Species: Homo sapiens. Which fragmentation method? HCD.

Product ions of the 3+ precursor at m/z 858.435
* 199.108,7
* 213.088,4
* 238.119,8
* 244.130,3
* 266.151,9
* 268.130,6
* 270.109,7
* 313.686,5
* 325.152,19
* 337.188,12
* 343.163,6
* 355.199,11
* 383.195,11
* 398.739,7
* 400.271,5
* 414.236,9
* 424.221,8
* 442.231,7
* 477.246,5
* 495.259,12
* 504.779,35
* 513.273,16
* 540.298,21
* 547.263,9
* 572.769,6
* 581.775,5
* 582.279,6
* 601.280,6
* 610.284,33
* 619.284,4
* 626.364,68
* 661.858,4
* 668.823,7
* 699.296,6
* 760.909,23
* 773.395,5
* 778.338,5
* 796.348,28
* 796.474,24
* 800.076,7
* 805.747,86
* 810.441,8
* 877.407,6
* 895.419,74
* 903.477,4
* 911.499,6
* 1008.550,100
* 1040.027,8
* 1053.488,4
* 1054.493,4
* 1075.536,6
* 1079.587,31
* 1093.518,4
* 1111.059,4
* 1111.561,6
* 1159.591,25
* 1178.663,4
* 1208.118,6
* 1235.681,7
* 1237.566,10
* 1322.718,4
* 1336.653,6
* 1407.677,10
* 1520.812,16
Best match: ASPPAASADADVPTSGVAPDGIPERPK, probability 99%
Modifications: none; Explained intensity: 68%; Cleavages seen: 17 of 26; Source protein: Protein KRBA1 (KRBA1, A5PL33); Position in protein: 974-1000; Residues the ladder does not order: A1-S2, S7-D9, A10-D11, P13-T14, G21-I22, P23-E24, R25-K27
Assigned peaks:
199.108	internal-PT
213.088	internal-PD
238.119	b3-18
244.130	internal-SGV
266.151	internal-PPA
270.109	internal-PDG
313.686	y5^2
337.188	internal-PPAA
343.163	internal-PTSG
383.195	internal-ADVP
398.739	y7^2
400.271	y3
424.221	b5
442.231	internal-PTSGV
477.246	b6-18
495.259	b6
504.779	y9^2
540.298	y10^2
626.364	y5
661.858	y13^2
760.909	y15^2
773.395	y24^3
796.474	y7
805.747	y25^3
810.441	y16^2
903.477	y18^2
911.499	y8
1008.550	y9
1040.027	y21^2
1053.488	b12
1054.493	b12 isotope
1075.536	y22^2
1079.587	y10
1111.059	y23^2
1111.561	y23^2 isotope
1159.591	y24^2
1178.663	y11
1208.118	y25^2
1235.681	y12
1322.718	y13
1520.812	y15